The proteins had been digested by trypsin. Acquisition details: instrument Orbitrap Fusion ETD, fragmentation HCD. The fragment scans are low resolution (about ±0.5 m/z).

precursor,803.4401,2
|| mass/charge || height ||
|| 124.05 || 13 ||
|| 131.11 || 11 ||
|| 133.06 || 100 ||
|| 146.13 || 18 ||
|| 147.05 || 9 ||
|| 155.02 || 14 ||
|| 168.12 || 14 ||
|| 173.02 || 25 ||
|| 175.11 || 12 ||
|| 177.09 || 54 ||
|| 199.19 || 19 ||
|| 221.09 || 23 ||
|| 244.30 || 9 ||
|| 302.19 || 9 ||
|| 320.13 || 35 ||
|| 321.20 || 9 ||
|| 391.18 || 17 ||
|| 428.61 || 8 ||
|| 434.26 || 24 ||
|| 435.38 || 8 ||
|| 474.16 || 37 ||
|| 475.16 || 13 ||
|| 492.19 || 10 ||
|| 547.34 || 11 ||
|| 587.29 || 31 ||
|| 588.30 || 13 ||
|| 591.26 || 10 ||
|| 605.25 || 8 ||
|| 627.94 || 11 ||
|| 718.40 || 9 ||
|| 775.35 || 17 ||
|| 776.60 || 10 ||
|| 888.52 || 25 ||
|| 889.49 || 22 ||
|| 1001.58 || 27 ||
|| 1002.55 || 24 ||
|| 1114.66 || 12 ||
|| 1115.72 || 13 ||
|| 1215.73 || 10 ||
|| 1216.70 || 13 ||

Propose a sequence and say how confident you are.
[Carbamyl]-EFATLIIDILSEAK, 0.85

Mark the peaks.
434.26: y4, 547.34: y5, 775.35: y7, 888.52: y8, 1001.58: y9, 1114.66: y10, 1215.73: y11, 173.02: b1, 320.13: b2, 391.18: b3, 492.19: b4, 605.25: b5, 718.40: b6, 302.19: b2-H2O, 474.16: b4-H2O, 587.29: b5-H2O, 435.38: y4+i, 475.16: b4-H2O+i, 588.30: b5-H2O+i